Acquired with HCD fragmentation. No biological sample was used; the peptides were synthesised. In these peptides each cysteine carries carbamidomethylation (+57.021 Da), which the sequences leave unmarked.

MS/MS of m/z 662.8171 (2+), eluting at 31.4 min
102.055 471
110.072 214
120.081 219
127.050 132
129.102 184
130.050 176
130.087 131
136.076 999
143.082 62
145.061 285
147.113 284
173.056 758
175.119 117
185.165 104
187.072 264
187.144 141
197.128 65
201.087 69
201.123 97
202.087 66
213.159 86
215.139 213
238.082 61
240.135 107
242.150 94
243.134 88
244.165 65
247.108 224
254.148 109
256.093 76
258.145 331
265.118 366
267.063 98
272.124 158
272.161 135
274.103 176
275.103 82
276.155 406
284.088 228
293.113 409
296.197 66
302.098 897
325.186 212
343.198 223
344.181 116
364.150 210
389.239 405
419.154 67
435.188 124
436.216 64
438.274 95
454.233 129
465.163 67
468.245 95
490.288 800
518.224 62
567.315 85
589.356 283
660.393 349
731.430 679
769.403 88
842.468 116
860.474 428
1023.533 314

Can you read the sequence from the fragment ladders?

Precursor neutral mass is 1323.620 Da (m/z 662.8171, charge state 2+).

y series | from C-terminus | start H2O + H+ (19.018):
y1 147.113: +128.095 = K
y2 276.155: +129.042 = E
y3 389.239: +113.084 = L/I
y4 490.288: +101.049 = T
y5 589.356: +99.068 = V
y6 660.393: +71.037 = A
y7 731.430: +71.037 = A
y8 860.474: +129.044 = E
y9 1023.533: +163.059 = Y
MH+ - last y ion: 301.09 = maybe D + W; order not shown

The b series goes from the N-terminus, and its starting value is a proton (1.007):
b2 173.056: +172.049 = maybe D + G; order not shown
b3 302.098: +129.042 = E
b4 465.163: +163.065 = Y

Reading, N- to C-terminus: <172.049>EYEAAVTLEK (unresolved stretches are given as masses). L is written for L/I.

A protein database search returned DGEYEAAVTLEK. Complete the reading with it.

- DG: calculated 172.048, observed 172.049
Its calculated mass is 1323.619 Da, and the precursor gives 1323.620.

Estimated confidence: secure
Marked peaks:
- Imm-E, 102.055
- y(1)-H2O, 129.102
- y(1)-NH3, 130.087
- Imm-Y, 136.076
- internal AA, 143.082
- a(2), 145.061
- y(1), 147.113
- b(2), 173.056
- internal GE, 187.072
- internal TL-CO, 187.144
- internal TL-H2O, 197.128
- internal EA, 201.087
- internal VT, 201.123
- internal TL, 215.139
- internal AAV, 242.150
- internal LE, 243.134
- internal AVT-H2O, 254.148
- y(2)-H2O, 258.145
- internal EY-CO, 265.118
- internal EAA, 272.124
- internal AVT, 272.161
- a(3), 274.103
- internal EY-H2O, 275.103
- y(2), 276.155
- b(3)-H2O, 284.088
- internal EY, 293.113
- b(3), 302.098
- internal AAVT, 343.198
- internal TLE, 344.181
- internal YEA, 364.150
- y(3), 389.239
- internal YEAA, 435.188
- b(4), 465.163
- y(4), 490.288
- y(5), 589.356
- y(6), 660.393
- y(7), 731.430
- y(8)-H2O, 842.468
- y(8), 860.474
- y(9), 1023.533